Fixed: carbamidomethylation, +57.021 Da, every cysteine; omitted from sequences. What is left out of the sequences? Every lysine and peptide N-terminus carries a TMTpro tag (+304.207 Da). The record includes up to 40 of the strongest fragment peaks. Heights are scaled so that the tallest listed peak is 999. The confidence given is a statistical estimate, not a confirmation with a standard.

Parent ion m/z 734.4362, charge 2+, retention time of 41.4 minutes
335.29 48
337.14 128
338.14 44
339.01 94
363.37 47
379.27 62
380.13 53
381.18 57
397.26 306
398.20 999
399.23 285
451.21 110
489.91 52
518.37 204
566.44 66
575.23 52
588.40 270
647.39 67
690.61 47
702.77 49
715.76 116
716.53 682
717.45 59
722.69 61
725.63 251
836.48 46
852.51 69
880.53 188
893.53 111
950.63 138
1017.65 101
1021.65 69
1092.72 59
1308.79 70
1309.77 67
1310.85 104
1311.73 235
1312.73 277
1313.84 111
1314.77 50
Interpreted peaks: y1 +K = 451.21, y2 +H = 588.40, y5 +PAH = 893.53, y6 +G = 950.63, y7 +A = 1021.65, y8 +A = 1092.72, b3 +AAA = 518.37, b7 = 880.53, b8 +H = 1017.65, a7 = 852.51, parent-H2O 2+ = 725.63
Putative peptide: AAAGPAHHK
Assignment confidence: firm
Modifications: only the fixed ones
Chemical formula: C53[13C]14H108N16[15N]4O16
Theoretical neutral mass: 1466.8603 Da
Mass error: -1.7 ppm
Bond coverage: 6 of 8
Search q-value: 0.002
Protein: Pleckstrin homology domain-containing family G member 3 (PLEKHG3, A1L390)
Residues: 82-90
Measured neutral mass: 1466.858 Da
Order taken from the database: P5-H7

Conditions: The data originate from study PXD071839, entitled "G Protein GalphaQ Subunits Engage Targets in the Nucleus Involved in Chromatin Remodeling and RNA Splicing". Organism: Homo sapiens. Conditions of this sample: strain: HEK293A; material: cells; extract: streptavidin pulldown of biotinylated proteins; multiplexed conditions: Galphaq(Q209L)-TurboID, Galphaq(wild type)-TurboID, TurboID-CaaX control. Proteins were digested with trypsin. Precursors were fragmented using CID; instrument: Orbitrap Fusion. Fragment masses are of low resolution, good to about 0.5 m/z.